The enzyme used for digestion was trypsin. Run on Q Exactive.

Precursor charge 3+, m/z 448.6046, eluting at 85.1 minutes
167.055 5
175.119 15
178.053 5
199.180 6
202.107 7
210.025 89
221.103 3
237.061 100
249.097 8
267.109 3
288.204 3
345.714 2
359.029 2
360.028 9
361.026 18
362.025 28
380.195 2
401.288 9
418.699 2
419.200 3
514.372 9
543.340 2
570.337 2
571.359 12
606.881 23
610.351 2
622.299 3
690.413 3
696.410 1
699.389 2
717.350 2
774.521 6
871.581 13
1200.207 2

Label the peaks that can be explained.
606.881 y10²⁺ | 175.119 y1 | 871.581 y7 | 571.359 y9²⁺ | 401.288 y3 | 514.372 y4 | 774.521 y6 | 288.204 y2 | 717.350 b6

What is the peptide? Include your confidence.
MANRPFLLLIR
Confidence: confident